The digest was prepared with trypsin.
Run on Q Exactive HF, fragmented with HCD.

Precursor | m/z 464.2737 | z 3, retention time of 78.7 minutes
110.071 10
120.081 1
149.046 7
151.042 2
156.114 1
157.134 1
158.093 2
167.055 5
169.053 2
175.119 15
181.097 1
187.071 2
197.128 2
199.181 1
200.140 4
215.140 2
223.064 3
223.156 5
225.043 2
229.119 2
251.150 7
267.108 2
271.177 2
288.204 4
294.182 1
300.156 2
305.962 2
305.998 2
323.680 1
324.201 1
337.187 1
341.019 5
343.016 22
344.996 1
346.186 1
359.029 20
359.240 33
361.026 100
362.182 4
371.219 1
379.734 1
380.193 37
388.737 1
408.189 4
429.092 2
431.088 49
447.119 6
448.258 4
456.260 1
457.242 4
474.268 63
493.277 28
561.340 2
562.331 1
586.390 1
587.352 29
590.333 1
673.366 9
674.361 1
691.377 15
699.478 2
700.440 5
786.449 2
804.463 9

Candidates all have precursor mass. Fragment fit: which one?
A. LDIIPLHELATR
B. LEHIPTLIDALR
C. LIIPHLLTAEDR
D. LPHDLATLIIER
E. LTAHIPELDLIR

B, which is LEHIPTLIDALR. b and y ions with a match: 2 for A, 12 for B, 1 for C, 1 for D and 3 for E.

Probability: 99%
Peak identities:
474.27 → y4
380.19 → b3
359.24 → y3
587.35 → y5
493.28 → b4
175.12 → y1
691.38 → b6
110.07 → immonium H
673.37 → b6-H2O
804.46 → b7
251.15 → int(HI)
223.16 → int(HI-CO)
700.44 → y6
362.18 → b3-H2O
288.20 → y2
457.24 → y4-NH3
271.18 → y2-NH3
786.45 → b7-H2O
187.07 → int(DA)
229.12 → int(ID)
300.16 → int(IDA)
158.09 → y1-NH3
215.14 → a2
267.11 → int(EH)
337.19 → b6-H2O++
294.18 → y5++
590.33 → b5
456.26 → y4-H2O